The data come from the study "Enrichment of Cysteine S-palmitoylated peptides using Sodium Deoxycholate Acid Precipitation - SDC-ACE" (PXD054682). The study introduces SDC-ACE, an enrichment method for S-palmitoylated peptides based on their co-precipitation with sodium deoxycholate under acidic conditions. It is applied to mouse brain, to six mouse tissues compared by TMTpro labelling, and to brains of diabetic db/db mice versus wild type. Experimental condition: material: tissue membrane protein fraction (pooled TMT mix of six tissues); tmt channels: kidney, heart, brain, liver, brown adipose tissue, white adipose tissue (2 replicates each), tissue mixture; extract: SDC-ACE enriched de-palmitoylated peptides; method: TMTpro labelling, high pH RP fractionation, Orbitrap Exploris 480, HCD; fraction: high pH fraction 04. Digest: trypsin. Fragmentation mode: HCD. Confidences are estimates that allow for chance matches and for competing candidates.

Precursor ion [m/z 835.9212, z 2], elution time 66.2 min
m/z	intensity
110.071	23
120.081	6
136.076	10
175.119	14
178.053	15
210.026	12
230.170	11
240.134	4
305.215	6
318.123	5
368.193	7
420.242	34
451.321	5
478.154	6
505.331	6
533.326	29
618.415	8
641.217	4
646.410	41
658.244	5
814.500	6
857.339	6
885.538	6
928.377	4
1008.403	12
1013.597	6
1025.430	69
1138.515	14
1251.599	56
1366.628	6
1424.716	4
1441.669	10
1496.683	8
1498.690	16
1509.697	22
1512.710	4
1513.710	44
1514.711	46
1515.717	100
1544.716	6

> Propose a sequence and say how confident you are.
(+304.21)-DLLPAAQYC(+57.02)C(+57.02)R [0.99]

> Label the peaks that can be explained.
y1: 175.12
y4: 658.24
y6: 857.34
y7: 928.38
y8: 1025.43
y9: 1138.52
y10: 1251.60
b1: 420.24
b2: 533.33
b3: 646.41
b5: 814.50
b6: 885.54
b7: 1013.60
y2-NH3: 318.12
y3-NH3: 478.15
y4-NH3: 641.22
y8-NH3: 1008.40
a2: 505.33
a3: 618.42
int. PAA: 240.13
int. PAAQ: 368.19
imm Y: 136.08
cleaved tag: 305.22